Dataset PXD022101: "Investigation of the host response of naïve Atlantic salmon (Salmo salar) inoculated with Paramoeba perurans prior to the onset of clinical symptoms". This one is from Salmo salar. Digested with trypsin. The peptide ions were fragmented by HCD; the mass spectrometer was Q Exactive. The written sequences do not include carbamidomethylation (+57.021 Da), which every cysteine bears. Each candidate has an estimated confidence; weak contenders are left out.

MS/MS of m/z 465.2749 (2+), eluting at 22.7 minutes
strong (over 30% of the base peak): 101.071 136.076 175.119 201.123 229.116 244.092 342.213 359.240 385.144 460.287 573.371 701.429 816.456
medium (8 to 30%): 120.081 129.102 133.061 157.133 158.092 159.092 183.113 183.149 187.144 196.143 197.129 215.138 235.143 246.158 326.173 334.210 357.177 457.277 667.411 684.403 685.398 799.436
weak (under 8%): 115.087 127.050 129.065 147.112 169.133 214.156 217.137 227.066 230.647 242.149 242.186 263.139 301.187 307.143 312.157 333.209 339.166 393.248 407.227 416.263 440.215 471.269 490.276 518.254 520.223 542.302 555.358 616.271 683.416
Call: IDQLTLAR - 0.99
Modifications: none
Calculated monoisotopic mass: 928.5342 Da
Bond coverage: 7 of 7
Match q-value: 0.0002
Order not shown by the fragments: none
Marked peaks: 460.29 y4 | 816.46 y7 | 573.37 y5 | 701.43 y6 | 342.21 y3-17 | 175.12 y1 | 101.07 immonium Q | 201.12 a2 | 229.12 b2 | 359.24 y3 | 244.09 internal DQ | 246.16 y2 | 357.18 b3 | 215.14 internal LT | 158.09 y1-17 | 799.44 y7-17 | 197.13 internal LT-18 | 187.14 internal LT-28 | 683.42 y6-18 | 214.16 internal QL-28 | 555.36 y5-18 | 242.15 internal QL | 230.65 y4^2 | 339.17 b3-18